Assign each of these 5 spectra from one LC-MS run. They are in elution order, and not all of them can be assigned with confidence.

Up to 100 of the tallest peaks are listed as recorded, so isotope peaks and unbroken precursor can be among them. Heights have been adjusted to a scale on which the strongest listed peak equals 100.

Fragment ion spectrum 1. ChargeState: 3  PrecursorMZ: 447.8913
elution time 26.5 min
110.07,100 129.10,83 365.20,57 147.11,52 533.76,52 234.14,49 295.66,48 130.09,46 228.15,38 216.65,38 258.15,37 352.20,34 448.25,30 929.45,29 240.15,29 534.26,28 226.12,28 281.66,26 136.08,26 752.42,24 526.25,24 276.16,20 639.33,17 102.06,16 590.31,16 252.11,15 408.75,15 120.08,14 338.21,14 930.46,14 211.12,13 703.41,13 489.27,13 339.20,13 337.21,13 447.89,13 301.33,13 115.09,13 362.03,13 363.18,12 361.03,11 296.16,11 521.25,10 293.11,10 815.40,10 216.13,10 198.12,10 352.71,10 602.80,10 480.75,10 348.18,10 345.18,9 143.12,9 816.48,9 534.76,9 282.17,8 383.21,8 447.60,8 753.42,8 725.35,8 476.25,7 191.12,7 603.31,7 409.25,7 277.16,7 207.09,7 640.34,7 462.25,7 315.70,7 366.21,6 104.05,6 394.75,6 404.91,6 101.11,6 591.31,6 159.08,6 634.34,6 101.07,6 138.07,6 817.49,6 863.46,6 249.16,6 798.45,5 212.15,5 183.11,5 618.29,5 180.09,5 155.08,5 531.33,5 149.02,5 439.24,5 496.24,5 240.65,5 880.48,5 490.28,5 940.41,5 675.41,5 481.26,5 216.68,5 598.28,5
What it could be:
1. HNIRLMGEDEK: confident, 99%
Peak identities:
- 101.11: imm. K
- 102.06: imm. E
- 104.05: imm. M
- 110.07: imm. H
- 129.10: y1-H2O
- 130.09: y1-NH3
- 147.11: y1
- 252.11: b2
- 258.15: y2-H2O
- 276.16: y2
- 277.16: y2 13C
- 383.21: b6++
- 476.25: b8++
- 533.76: b9++
- 534.26: b9++ 13C
- 534.76: b9++ 13C2
- 598.28: b10++
- 602.80: y10++
- 603.31: y10++ 13C

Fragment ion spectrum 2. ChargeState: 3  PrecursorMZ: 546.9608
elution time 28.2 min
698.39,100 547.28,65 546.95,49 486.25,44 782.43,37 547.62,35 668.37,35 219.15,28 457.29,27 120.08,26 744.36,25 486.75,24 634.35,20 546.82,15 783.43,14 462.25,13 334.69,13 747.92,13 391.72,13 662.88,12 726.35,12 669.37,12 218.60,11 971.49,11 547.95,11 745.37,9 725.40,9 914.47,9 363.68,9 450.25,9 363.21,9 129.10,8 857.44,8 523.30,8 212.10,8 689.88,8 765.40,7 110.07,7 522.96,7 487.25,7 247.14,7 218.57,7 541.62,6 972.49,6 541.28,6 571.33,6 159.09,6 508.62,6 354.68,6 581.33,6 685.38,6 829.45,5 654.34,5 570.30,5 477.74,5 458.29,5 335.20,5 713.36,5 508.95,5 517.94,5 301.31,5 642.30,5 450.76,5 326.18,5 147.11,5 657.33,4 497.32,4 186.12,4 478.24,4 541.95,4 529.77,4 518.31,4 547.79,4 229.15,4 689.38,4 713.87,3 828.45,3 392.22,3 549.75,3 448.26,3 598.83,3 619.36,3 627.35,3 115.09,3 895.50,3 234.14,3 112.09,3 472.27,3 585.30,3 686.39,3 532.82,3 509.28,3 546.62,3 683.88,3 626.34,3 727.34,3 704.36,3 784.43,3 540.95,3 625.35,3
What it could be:
1. N[Deamidated]GRIQSSIGGPNPGRK: fairly confident, 95%
Peak identities:
- 112.09: imm. R-NH3
- 129.10: y1-H2O
- 147.11: y1
- 212.10: int GGP
- 229.15: y4++
- 326.18: y6-NH3++
- 334.69: y6++
- 335.20: y6++ 13C
- 363.21: y7++
- 363.68: b7-H2O++
- 391.72: y8++
- 392.22: y8++ 13C
- 448.26: y9++
- 457.29: y4
- 458.29: y4 13C
- 477.74: b10-NH3++
- 478.24: b10-NH3++ 13C
- 486.25: b10++
- 486.75: b10++ 13C
- 487.25: b10++ 13C2
- 508.62: y15+++
- 508.95: y15+++ 13C
- 541.28: precursor-NH3+++
- 541.62: precursor-NH3+++ 13C
- 541.95: precursor-NH3+++ 13C2
- 570.30: b5
- 571.33: y5
- 657.33: b6
- 725.40: y7
- 726.35: b7-H2O
- 727.34: b7-NH3
- 744.36: b7
- 745.37: b7 13C
- 765.40: y8-NH3
- 782.43: y8
- 783.43: y8 13C
- 784.43: y8 13C2
- 829.45: a8
- 857.44: b8
- 895.50: y9
- 914.47: b9
- 971.49: b10
- 972.49: b10 13C

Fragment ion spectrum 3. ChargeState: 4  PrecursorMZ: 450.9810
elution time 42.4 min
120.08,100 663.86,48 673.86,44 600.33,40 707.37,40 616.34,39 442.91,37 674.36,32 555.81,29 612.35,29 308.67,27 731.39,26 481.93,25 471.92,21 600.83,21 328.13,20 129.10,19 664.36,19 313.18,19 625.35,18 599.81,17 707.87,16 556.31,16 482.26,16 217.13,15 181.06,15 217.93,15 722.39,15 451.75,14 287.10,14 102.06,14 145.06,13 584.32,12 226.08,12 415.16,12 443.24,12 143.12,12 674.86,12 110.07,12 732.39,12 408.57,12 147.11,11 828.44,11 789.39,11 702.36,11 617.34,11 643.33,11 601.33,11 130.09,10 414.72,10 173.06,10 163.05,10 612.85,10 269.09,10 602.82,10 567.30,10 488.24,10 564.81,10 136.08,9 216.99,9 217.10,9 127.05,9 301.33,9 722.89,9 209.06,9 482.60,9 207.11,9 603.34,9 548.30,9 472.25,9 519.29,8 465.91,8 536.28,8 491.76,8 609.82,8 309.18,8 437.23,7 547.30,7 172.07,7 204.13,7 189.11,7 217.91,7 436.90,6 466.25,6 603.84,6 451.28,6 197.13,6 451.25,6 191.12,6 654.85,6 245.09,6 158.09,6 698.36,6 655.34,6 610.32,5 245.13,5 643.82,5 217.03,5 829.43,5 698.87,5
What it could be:
1. N[Deamidated]GNAPFAQRIDPSREK: fairly confident, 90%
2. NGN[Deamidated]APFAQRIDPSREK: doubtful, 5%
Peak identities, taking the likeliest candidate:
- 102.06: imm. E
- 120.08: imm. F
- 129.10: y1-H2O
- 130.09: y1-NH3
- 145.06: a2
- 147.11: y1
- 173.06: b2
- 269.09: b3-H2O
- 287.10: b3
- 308.67: y5++
- 309.18: y5++ 13C
- 481.93: y12+++
- 482.26: y12+++ 13C
- 482.60: y12+++ 13C2
- 519.29: y4
- 555.81: y9-H2O++
- 556.31: y9-H2O++ 13C
- 564.81: y9++
- 600.33: y10++
- 600.83: y10++ 13C
- 601.33: y10++ 13C2
- 616.34: y5
- 673.86: y11++
- 674.36: y11++ 13C
- 674.86: y11++ 13C2
- 722.39: y12++
- 722.89: y12++ 13C

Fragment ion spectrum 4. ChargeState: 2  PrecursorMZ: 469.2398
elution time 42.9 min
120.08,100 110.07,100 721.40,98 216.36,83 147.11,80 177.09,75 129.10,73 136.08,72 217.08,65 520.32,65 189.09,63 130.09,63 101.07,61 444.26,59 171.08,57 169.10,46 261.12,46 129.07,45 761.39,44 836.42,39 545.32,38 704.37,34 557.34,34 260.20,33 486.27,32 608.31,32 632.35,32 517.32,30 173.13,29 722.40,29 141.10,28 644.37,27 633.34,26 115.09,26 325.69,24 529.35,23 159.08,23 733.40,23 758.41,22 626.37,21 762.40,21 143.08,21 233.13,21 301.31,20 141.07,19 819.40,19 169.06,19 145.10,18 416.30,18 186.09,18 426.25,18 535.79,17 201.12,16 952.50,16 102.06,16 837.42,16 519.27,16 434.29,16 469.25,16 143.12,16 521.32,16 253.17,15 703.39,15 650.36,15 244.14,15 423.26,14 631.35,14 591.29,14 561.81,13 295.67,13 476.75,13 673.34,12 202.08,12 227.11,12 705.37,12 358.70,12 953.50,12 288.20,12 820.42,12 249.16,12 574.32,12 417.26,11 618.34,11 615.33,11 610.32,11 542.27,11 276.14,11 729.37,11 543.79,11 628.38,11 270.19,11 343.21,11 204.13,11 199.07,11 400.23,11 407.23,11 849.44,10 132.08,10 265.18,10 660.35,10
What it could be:
1. TDLRFQSA: confident, 99%
Peak identities:
- 101.07: imm. Q
- 120.08: imm. F
- 159.08: y2-H2O
- 177.09: y2
- 189.09: a2
- 199.07: b2-H2O
- 217.08: b2
- 486.27: b4
- 519.27: int RFQS
- 545.32: int LRFQ
- 608.31: y5
- 615.33: b5-H2O
- 633.34: b5
- 703.39: y6-H2O
- 704.37: y6-NH3
- 705.37: y6-NH3 13C
- 721.40: y6
- 722.40: y6 13C
- 733.40: a6
- 761.39: b6
- 762.40: b6 13C
- 819.40: y7-NH3
- 836.42: y7
- 837.42: y7 13C

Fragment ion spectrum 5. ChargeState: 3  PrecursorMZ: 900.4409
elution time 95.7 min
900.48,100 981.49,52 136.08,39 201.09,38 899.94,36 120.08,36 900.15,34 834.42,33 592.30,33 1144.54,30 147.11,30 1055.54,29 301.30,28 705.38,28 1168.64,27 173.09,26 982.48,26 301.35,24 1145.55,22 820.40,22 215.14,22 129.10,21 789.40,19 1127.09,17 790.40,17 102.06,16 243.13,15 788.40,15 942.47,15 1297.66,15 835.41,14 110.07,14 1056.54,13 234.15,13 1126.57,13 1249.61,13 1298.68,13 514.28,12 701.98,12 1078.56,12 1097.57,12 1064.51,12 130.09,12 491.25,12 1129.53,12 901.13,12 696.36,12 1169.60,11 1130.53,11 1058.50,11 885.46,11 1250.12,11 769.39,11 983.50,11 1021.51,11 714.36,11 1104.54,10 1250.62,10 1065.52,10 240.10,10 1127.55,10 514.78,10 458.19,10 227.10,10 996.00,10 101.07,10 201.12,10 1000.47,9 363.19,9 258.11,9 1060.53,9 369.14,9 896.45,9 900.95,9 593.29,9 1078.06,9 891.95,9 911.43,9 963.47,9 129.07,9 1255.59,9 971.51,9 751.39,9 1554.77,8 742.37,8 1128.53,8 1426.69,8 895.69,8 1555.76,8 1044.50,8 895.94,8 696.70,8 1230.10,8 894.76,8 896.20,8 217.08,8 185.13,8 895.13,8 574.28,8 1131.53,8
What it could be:
1. AESEQLARGILEEQYFELTQESK via the M+1 peak: leaning, 65%
2. AESEQLARGILEEQ[Deamidated]YFELTQESK: doubtful, 20%
Peak identities, taking the likeliest candidate:
- 101.07: imm. Q
- 102.06: imm. E
- 120.08: imm. F
- 129.10: y1-H2O
- 130.09: y1-NH3
- 136.08: imm. Y
- 147.11: y1
- 173.09: a2
- 185.13: int LA
- 201.09: b2
- 215.14: int LT
- 217.08: int ES
- 234.15: y2
- 240.10: int EQ-H2O
- 243.13: int LE
- 258.11: int EQ
- 363.19: y3
- 491.25: y4
- 574.28: y5-H2O
- 592.30: y5
- 705.38: y6
- 769.39: b14-NH3++
- 834.42: y7
- 885.46: b8
- 942.47: b9
- 963.47: y8-H2O
- 981.49: y8
- 1055.54: b10
- 1056.54: b10 13C
- 1104.54: b19++
- 1144.54: y9
- 1168.64: b11
- 1249.61: y21++
- 1250.12: y21++ 13C
- 1250.62: y21++ 13C2
- 1255.59: y10-NH3
- 1297.66: b12
- 1426.69: b13
- 1554.77: b14
- 1555.76: b14 13C

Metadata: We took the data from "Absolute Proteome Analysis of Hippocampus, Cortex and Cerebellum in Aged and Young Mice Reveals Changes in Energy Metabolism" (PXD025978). The biological material was derived from Mus musculus. Sample details: strain: C57BL/10J; extract: SDS lysate, MED FASP LysC and trypsin digest. The protease here was trypsin. The fragmentation method was HCD, and the measurements were made on Q Exactive HF.